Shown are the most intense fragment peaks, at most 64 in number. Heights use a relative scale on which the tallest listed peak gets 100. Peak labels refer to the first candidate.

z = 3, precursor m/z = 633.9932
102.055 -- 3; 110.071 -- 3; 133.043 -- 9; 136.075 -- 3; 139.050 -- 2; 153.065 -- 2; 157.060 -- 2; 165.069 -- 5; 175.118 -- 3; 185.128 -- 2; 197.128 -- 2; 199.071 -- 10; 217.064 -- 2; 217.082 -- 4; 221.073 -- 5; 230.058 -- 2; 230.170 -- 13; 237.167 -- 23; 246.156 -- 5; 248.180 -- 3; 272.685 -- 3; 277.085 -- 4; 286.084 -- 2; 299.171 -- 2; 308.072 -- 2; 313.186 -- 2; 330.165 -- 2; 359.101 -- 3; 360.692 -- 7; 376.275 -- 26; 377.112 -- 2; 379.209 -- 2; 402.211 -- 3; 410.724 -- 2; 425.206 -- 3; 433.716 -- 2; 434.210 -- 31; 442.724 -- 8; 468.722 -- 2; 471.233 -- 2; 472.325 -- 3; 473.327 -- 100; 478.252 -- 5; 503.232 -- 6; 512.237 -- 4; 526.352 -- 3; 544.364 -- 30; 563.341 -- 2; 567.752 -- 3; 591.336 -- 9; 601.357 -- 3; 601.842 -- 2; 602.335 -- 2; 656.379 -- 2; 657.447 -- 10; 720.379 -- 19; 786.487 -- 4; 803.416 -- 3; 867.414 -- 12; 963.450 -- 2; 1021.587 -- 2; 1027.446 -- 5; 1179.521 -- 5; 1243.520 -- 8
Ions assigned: 473.327 (y2), 544.364 (y3), 376.275 (y1), 237.167 (y2++), 720.379 (b4), 230.170 (whole tag), 867.414 (b5), 657.447 (y4), 199.071 (internal SE-H2O), 591.336 (b3), 133.043 (immonium C(cam)), 1243.520 (b8), 478.252 (b2), 1027.446 (b6), 1179.521 (b8-CH4SO), 217.082 (internal SE), 277.085 (internal EM[Oxidation]), 786.487 (y5), 803.416 (b5-CH4SO), 102.055 (immonium E), 272.685 (y3++), 526.352 (y3-H2O), 359.101 (internal C[Carbamidomethyl]SE-H2O), 377.112 (internal C[Carbamidomethyl]SE), 656.379 (b4-CH4SO), 308.072 (internal M[Oxidation]C[Carbamidomethyl]), 330.165 (internal SEI), 963.450 (b6-CH4SO), 185.128 (internal IA), 563.341 (a3)
Likeliest peptide: [TMT6plex]-TM[Oxidation]LEM[Oxidation]C[Carbamidomethyl]SEIAPK[TMT6plex] (high, 99%)
PTMs: a TMT 6/10/11-plex tag on the N-terminus, oxidation on M2, oxidation on M5, carbamidomethylation on C6 and a TMT 6/10/11-plex tag on K12
Elemental formula: C74[13C]8H140N16[15N]2O26S3
Monoisotopic mass: 1898.9557 Da
Precursor error: +1.1 ppm
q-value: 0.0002
Protein: cytochrome-c3 hydrogenase (DQK91_07030, A0A6P1ZIM3)
Position in protein: 141-152
Organism: Oceanidesulfovibrio marinus

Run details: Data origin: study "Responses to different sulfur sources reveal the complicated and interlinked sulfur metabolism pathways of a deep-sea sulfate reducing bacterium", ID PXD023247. Species sampled: Oceanidesulfovibrio marinus. The sample: run type: fraction series; strain: CS1; material: cells. Proteins were digested with trypsin. Fragmentation: HCD; instrument: Q Exactive Plus.